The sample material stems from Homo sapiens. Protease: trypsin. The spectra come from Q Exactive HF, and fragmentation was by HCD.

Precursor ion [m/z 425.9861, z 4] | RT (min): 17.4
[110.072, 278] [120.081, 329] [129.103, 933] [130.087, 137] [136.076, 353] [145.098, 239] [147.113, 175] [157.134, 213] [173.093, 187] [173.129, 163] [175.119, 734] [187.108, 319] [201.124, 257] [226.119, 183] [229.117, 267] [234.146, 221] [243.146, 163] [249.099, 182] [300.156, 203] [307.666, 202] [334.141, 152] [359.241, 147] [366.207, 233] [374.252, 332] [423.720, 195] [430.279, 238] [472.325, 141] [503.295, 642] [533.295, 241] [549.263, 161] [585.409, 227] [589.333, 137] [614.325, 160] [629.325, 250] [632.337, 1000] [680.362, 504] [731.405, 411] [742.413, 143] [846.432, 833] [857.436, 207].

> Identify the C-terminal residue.
The residue is arginine (R).

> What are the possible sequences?
LSNKVEAIDVEEAKR (confidence 0.99)

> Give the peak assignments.
- 175.119: y1
- 374.252: y3
- 503.295: y4
- 632.337: y5
- 731.405: y6
- 366.207: y6^2
- 846.432: y7
- 423.720: y7^2
- 201.124: b2
- 742.413: b7
- 243.146: y4-H2O^2
- 614.325: y5-H2O
- 307.666: y5-H2O^2
- 173.129: a2
- 229.117: int(VE)
- 300.156: int(VEA)

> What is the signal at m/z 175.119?
m/z 175.119 represents y1, namely the last residue (R), charge 1+.

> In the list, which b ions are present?
b2 and b7.

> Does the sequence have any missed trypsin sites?
Cleavage did not occur after K4 and K14; the total is 2.

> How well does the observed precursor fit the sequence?
A theoretical m/z of 425.9849 puts the error at +2.8 ppm.